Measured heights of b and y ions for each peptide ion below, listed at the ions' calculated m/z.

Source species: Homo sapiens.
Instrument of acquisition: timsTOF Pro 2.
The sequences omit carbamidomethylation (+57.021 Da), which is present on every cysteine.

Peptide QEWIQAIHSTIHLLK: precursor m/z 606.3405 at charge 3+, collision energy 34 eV
258.108 74 b2
373.281 92 y3
444.188 92 b3
474.785 27 y8^2
557.272 75 b4
566.846 70 y10^2
623.424 19 y5
630.875 100 y11^2
687.417 84 y12^2
722.870 50 b12^2
724.472 11 y6
780.456 91 y13^2
811.504 75 y7
948.562 58 y8
1132.684 15 y10
1260.742 41 y11

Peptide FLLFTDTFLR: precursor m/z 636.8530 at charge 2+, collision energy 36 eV
288.203 87 y2
521.312 59 b4
536.319 56 y4
651.346 61 y5
752.394 81 y6
899.462 84 y7
1012.546 100 y8

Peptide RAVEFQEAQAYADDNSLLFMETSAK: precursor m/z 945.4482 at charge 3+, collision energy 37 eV
456.257 46 b4
535.272 100 y5
565.783 44 b10^2
603.325 30 b5
647.315 59 b11^2
666.313 24 y6
682.833 48 b12^2
731.383 50 b6
740.347 36 b13^2
813.381 72 y7
860.426 77 b7
888.411 61 y16^2
898.398 90 b16^2
926.465 61 y8
931.463 73 b8
954.940 50 b17^2
1011.482 57 b18^2
1039.549 40 y9
1130.559 9 b10